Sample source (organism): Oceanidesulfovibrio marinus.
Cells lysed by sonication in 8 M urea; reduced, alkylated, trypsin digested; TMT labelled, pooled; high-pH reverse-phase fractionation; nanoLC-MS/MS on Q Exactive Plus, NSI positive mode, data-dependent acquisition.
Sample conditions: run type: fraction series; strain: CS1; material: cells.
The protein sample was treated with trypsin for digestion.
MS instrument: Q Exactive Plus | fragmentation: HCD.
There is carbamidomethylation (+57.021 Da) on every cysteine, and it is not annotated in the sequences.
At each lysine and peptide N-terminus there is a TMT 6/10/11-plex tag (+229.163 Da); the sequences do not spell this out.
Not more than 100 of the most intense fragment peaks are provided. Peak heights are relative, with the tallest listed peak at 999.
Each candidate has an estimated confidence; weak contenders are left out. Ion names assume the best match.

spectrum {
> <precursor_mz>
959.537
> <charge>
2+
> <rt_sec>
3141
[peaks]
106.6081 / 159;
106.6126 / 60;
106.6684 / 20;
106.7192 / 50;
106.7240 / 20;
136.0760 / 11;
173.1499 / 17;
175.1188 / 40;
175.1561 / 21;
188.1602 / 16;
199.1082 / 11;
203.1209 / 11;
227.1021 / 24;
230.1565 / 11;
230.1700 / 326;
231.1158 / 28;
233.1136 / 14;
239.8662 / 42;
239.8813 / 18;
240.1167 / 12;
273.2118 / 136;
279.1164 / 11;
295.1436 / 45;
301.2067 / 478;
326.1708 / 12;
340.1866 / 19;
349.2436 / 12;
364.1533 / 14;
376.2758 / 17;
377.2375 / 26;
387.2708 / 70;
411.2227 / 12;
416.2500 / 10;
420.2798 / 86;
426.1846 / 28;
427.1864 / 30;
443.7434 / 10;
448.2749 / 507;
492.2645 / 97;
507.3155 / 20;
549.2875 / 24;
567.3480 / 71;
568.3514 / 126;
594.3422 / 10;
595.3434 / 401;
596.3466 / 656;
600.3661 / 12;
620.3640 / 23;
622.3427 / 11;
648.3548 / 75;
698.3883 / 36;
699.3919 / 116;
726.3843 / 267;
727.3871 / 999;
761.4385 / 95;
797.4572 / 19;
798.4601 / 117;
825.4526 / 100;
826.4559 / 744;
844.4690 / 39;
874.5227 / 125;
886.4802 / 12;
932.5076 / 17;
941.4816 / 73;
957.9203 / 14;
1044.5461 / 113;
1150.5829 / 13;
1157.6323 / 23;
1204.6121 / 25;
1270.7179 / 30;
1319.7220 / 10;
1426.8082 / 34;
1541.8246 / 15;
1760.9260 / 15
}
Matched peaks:
175.1188,y1
387.2708,y3
1044.5461,y10
1157.6323,y11
1270.7179,y12
1426.8082,y14
1541.8246,y15
377.2375,b1
492.2645,b2
549.2875,b3
648.3548,b4
761.4385,b5
874.5227,b6
1319.7220,b11
349.2436,a1
620.3640,a4
136.0760,imm. Y
230.1700,whole tag
Peptide candidates: {"FDGVIIPGGYAPDIVR": "90%"}
Mods: only the fixed ones; Molecular formula: C87[13C]4H141N20[15N]O24; Theoretical neutral mass: 1917.0563 Da; From protein: Protease (DQK91_14170, A0A6P1ZHW7); Position in protein: 69-84; Protein's organism: Oceanidesulfovibrio marinus; Measured neutral mass: 1917.059 Da; Residues whose order the peaks leave open: P7-A11, P12-D13, I14-V15